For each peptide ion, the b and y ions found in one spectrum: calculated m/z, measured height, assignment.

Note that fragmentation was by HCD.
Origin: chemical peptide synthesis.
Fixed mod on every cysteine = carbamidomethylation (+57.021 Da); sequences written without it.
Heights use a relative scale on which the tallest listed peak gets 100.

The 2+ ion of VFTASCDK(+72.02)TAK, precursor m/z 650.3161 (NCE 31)
147.11 18 y1
218.15 15 y2
247.14 100 b2
319.20 16 y3
348.19 28 b3
397.69 2 y6²⁺
476.72 3 y8²⁺
506.26 2 b5
519.31 32 y4
600.78 1 y10²⁺
634.34 32 y5
981.43 1 b8

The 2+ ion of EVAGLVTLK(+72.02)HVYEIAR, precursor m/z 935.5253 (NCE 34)
175.12 29 y1
229.12 15 b2
246.16 7 y2
300.16 4 b3
357.18 16 b4
359.24 14 y3
470.26 16 b5
488.28 8 y4
544.30 7 y8²⁺
569.33 3 b6
600.84 3 y9²⁺
651.35 26 y5
651.36 26 y10²⁺
670.38 3 b7
700.90 4 y11²⁺
750.41 21 y6
785.95 3 y13²⁺
821.47 7 y14²⁺
887.47 58 y7
1087.59 51 y8
1120.64 5 b10
1200.67 35 y9
1301.72 100 y10
1400.79 53 y11
1513.87 4 y12
1570.90 12 y13
1641.93 14 y14

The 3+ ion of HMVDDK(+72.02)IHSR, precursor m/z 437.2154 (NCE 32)
175.12 69 y1
200.11 33 y3²⁺
256.65 9 y4²⁺
262.15 59 y2
269.11 36 b2
356.71 10 y5²⁺
368.18 8 b3
399.21 100 y3
399.68 2 b6²⁺
414.22 16 y6²⁺
471.74 22 y7²⁺
483.20 8 b4
512.29 38 y4
521.27 17 y8²⁺
524.75 3 b8²⁺
586.79 19 y9²⁺
598.23 12 b5
712.41 6 y5
798.35 17 b6
827.44 10 y6
911.43 5 b7
942.46 27 y7
1041.53 3 y8